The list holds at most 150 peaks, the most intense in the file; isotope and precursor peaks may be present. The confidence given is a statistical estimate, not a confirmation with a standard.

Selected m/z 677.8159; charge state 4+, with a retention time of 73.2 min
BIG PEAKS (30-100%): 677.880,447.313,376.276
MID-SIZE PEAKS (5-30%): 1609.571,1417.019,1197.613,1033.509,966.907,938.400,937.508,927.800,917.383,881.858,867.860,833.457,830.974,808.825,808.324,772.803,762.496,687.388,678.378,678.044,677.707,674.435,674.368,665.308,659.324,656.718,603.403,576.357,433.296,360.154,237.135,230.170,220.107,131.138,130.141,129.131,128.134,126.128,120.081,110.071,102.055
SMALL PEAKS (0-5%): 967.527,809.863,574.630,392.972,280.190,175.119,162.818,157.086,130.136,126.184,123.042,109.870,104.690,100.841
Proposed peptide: VHNDAQSFDYDHDAFLGAEEAK(+229.16), fairly high, 90%
Elemental formula: C116[13C]4H171N30[15N]O41
Calculated monoisotopic mass: 2707.2353 Da
Precursor mass error: -0.3 ppm
Bonds covered: 9 of 21
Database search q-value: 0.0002
From protein: Calumenin (CALU, A0ABI7WYV0)
Precursor neutral mass: 2707.234 Da
Residues the ladder does not order: V1-H2, N3-D13, A18-E19
Peaks accounted for: {"102.06": "imm. E", "110.07": "imm. H", "120.08": "imm. F", "126.13": "tag reporter", "128.13": "tag reporter", "129.13": "tag reporter", "130.14": "tag reporter", "130.14": "tag reporter", "131.14": "tag reporter", "230.17": "intact tag", "237.14": "b2", "376.28": "y1", "447.31": "y2", "576.36": "y3", "687.39": "y4-H2O", "772.80": "b13^2", "808.32": "b14^2", "808.83": "b14^2+i", "833.46": "y6", "881.86": "b15^2", "938.40": "b16^2", "966.91": "b17^2"}

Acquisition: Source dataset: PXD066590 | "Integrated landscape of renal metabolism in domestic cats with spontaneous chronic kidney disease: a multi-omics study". The biological source of the sample is Felis catus. Sample details: material: kidney medulla. Enzyme used for proteolysis: trypsin. Run on Orbitrap Fusion Lumos.